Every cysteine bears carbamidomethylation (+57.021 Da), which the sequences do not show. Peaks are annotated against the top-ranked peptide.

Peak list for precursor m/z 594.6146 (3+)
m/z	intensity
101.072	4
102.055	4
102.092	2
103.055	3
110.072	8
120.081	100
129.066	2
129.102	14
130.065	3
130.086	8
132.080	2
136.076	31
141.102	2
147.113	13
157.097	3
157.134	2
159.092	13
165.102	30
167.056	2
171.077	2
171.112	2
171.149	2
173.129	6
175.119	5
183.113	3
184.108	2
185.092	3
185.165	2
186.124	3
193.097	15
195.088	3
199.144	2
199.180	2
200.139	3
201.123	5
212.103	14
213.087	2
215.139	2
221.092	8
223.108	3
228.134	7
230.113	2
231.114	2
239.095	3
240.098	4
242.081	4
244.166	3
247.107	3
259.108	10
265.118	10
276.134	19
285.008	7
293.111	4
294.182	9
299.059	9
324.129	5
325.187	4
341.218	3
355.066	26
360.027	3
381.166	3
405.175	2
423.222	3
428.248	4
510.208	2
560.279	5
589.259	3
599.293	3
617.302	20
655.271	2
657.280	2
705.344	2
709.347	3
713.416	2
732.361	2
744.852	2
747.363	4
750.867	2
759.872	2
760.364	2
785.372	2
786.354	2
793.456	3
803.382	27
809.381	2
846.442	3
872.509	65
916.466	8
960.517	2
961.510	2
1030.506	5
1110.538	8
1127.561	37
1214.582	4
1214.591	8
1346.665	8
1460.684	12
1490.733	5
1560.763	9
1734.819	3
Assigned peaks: [(147.113, "y1 +K"), (294.182, "y2 +F"), (423.222, "y3 +E"), (560.279, "y4 +H"), (617.302, "y5 +G"), (803.382, "y6 +W"), (916.466, "y7 +L"), (1030.506, "y8 +N"), (1127.561, "y9 +P"), (1214.591, "y10 +S"), (276.134, "b2 +FQ"), (405.175, "b3 +E"), (655.271, "b5 +YS"), (129.102, "y1-H2O"), (130.086, "y1-NH3"), (599.293, "y5-H2O"), (785.372, "y6-H2O"), (786.354, "y6-NH3"), (1110.538, "y9-NH3"), (744.852, "y12-H2O++"), (259.108, "b2-NH3"), (157.097, "SP-CO internal"), (184.108, "PN-CO internal"), (185.092, "SP internal"), (195.088, "GH internal"), (200.139, "NL-CO internal"), (212.103, "PN internal"), (228.134, "NL internal"), (265.118, "EY-CO internal"), (293.111, "EY internal"), (324.129, "GHE internal"), (325.187, "PNL internal"), (381.166, "WGH internal"), (510.208, "WGHE internal"), (705.344, "PNLWGH internal"), (101.072, "Q immonium"), (102.055, "E immonium"), (110.072, "H immonium"), (120.081, "F immonium"), (136.076, "Y immonium"), (159.092, "W immonium")]
Best candidate: FQEYSPNLWGHEFK
Probability correct: 99%
Modifications: none
Elemental formula: C85H112N20O23
Calculated monoisotopic mass: 1780.8209 Da
Intensity explained: 58%
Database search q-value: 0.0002
Order not fixed by the main ion series: F1-Q2

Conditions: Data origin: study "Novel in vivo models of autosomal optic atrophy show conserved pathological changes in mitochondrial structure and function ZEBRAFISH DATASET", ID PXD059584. Source organism: Danio rerio. Sample conditions: material: larval heads. Digestion: trypsin. Acquired on Q Exactive. Fragment peaks have been charge-reduced to 1+ wherever their charge could be determined.